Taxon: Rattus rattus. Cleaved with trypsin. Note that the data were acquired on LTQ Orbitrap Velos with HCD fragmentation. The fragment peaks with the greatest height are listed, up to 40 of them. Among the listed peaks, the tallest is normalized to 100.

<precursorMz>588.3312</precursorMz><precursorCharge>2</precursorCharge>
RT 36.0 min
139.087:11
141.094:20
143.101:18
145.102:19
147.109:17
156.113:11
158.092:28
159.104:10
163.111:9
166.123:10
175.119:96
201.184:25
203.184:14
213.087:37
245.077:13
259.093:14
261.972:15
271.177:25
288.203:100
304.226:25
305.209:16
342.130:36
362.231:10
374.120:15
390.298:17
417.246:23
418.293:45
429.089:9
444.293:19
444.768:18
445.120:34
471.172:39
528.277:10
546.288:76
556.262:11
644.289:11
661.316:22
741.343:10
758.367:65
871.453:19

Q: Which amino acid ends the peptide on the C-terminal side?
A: The residue is arginine (R).

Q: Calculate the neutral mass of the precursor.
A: 1174.648 Da, obtained as 2 × (m/z − 1.00728).

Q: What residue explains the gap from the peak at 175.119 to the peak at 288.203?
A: The gap equals 113.084 and corresponds to leucine or isoleucine (L/I), which has a residue mass of 113.084.

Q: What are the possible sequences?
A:
  [iTRAQ8plex]-IPDEELR (prob. 0.99)

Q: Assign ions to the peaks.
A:
- 158.092: y(1)-NH3
- 175.119: y(1)
- 213.087: int PD
- 245.077: int DE
- 259.093: int EE
- 271.177: y(2)-NH3
- 288.203: y(2)
- 305.209: tag ion
- 342.130: int PDE
- 374.120: int DEE
- 390.298: a(1)
- 417.246: y(3)
- 418.293: b(1)
- 471.172: int PDEE
- 528.277: y(4)-H2O
- 546.288: y(4)
- 644.289: y(5)-NH3
- 661.316: y(5)
- 741.343: y(6)-NH3
- 758.367: y(6)